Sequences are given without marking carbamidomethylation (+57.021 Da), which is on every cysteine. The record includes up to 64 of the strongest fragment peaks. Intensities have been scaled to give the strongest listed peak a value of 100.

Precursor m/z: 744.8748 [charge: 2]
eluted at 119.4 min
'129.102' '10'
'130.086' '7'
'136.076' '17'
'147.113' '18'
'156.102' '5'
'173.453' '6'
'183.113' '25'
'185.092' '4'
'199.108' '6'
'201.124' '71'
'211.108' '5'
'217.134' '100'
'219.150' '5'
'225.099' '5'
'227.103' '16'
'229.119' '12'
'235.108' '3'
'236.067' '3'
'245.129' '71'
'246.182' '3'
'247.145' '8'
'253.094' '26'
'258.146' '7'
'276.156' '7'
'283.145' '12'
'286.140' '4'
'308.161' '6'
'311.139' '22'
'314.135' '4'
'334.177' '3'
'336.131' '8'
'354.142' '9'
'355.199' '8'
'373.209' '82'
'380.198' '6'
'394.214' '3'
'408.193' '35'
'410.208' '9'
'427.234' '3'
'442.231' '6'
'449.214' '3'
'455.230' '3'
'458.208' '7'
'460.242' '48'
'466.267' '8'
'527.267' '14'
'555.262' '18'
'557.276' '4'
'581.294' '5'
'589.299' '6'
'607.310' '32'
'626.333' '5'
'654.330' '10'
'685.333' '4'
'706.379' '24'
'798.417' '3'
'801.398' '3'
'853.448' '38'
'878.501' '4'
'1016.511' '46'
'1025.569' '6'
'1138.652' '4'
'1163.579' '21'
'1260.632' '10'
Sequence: EVPFYFVFSPEK (secure, 99%)
Mods: none
Elemental formula: C75H101N13O19
Bond coverage: 10 of 11
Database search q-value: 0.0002
From protein: AlgX/AlgJ SGNH hydrolase-like domain-containing protein (HMPREF0397_1937, D5RFF2)
Species: Fusobacterium nucleatum
Measured neutral mass: 1487.735 Da
Order not fixed by the main ion series: E1-V2
Assignments:
y1	147.113
y2	276.156
y3	373.209
y4	460.242
y5	607.310
y6	706.379
y7	853.448
y8	1016.511
y9	1163.579
y10	1260.632
b2	229.119
y1-H2O	129.102
y1-NH3	130.086
y2-H2O	258.146
y3-H2O	355.199
y4-H2O	442.231
y5-H2O	589.299
b2-H2O	211.108
b3-H2O	308.161
b4-H2O	455.230
a2	201.124
SP internal	185.092
PE-CO internal	199.108
PF-CO internal	217.134
FV-CO internal	219.150
PE internal	227.103
FS internal	235.108
PF internal	245.129
FV internal	247.145
FY-CO internal	283.145
FY internal	311.139
SPE internal	314.135
VFS internal	334.177
FVF internal	394.214
PFY internal	408.193
YFV internal	410.208
FYF internal	458.208
PFYF internal	555.262
FYFV internal	557.276
PFYFV internal	654.330
PFYFVF internal	801.398
immonium Y	136.076

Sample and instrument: Organism: Fusobacterium nucleatum subsp. nucleatum ATCC 23726. Gel band excision with in-gel trypsin digestion, or reduction/alkylation, acetone precipitation, Lys-C/trypsin digestion of total protein; nanoLC-MS/MS on Orbitrap Fusion ETD with EASY-nLC 1000; MaxQuant label-free quantification. Recorded for this sample: strain: ATCC 23726; material: cells; genome: NZ_CP028109.1. For digestion, trypsin was used. Spectra were acquired by HCD fragmentation; the instrument was Orbitrap Fusion.